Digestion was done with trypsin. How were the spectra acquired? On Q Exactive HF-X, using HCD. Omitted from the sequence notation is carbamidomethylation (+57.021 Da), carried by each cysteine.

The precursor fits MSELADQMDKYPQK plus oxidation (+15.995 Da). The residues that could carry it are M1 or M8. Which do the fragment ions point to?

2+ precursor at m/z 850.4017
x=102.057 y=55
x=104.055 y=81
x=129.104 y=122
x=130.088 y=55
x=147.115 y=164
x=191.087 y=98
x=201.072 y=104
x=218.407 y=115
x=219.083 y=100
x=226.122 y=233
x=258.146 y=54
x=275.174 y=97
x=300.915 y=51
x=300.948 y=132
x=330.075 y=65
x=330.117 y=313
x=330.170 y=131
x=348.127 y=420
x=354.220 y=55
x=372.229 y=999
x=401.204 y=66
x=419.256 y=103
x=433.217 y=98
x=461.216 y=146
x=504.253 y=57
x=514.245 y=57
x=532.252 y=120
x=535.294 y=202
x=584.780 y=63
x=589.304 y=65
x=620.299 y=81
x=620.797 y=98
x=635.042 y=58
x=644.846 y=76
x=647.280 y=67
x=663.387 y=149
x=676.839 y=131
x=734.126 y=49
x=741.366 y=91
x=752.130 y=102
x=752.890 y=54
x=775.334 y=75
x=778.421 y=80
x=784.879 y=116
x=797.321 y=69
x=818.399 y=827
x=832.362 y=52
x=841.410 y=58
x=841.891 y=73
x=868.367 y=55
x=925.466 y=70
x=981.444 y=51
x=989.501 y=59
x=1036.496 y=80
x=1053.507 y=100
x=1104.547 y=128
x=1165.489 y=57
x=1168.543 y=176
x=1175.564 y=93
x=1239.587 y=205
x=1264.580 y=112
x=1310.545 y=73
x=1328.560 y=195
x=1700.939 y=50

Compatible with b3 at 348.127, y9 at 1168.543 and y10 at 1239.587: M8. Not compatible: M1. Position of the modification: M8. Written out: MSELADQM(ox)DKYPQK.

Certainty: 99%
Annotation: {"147.115": "y1", "275.174": "y2", "372.229": "y3", "535.294": "y4", "663.387": "y5", "778.421": "y6", "925.466": "y7", "1053.507": "y8", "1168.543": "y9", "584.780": "y9++", "1239.587": "y10", "620.299": "y10++", "676.839": "y11++", "741.366": "y12++", "784.879": "y13++", "219.083": "b2", "348.127": "b3", "461.216": "b4", "532.252": "b5", "647.280": "b6", "775.334": "b7", "1165.489": "b10", "1328.560": "b11", "129.104": "y1-H2O", "130.088": "y1-NH3", "258.146": "y2-NH3", "354.220": "y3-H2O", "1036.496": "y8-NH3", "1104.547": "y9-CH4SO", "201.072": "b2-H2O", "330.117": "b3-H2O", "514.245": "b5-H2O", "1310.545": "b11-H2O", "191.087": "a2", "433.217": "a4", "504.253": "a5", "818.399": "prec-CH4SO++", "841.891": "prec-NH3++", "226.122": "PQ internal", "330.170": "SEL internal", "102.057": "imm E", "104.055": "imm M", "620.797": "y10++ 13C"}